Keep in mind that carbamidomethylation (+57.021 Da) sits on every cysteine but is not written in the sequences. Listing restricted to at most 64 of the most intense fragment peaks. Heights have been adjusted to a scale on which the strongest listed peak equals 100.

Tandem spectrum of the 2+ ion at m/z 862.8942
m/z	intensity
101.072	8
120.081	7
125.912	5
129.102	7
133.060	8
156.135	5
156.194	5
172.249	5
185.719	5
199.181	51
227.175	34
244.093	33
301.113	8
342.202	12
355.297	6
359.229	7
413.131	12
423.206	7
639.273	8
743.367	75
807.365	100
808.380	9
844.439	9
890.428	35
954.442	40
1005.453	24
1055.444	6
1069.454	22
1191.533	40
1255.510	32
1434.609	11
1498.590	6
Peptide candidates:
1. ILDQGEDFPASEM[+15.9949]TR - almost certain
Share of listed intensity explained: 80%
Cleavages seen: 8 of 14
Species: Homo sapiens
Identified fragments: 807.365 = y7; 743.367 = y7-CH4SO; 199.181 = a2; 954.442 = y8; 890.428 = y8-CH4SO; 227.175 = b2; 244.093 = internal DQ; 1255.510 = y11; 1005.453 = y9-CH4SO; 1069.454 = y9; 342.202 = b3; 1434.609 = y13-CH4SO; 101.072 = Q immonium; 639.273 = y5; 301.113 = internal DQG; 423.206 = y3; 120.081 = F immonium; 1498.590 = y13

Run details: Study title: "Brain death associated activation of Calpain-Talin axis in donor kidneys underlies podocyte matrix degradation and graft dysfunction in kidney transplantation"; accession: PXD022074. organism=Homo sapiens. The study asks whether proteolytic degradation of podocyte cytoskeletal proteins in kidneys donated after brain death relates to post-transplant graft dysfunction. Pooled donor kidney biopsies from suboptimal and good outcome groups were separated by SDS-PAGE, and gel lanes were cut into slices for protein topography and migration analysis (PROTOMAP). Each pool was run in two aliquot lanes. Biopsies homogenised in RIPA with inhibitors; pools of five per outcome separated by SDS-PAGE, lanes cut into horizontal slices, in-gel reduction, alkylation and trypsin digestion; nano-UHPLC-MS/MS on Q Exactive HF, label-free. The protease used was trypsin. The instrument was Q Exactive HF.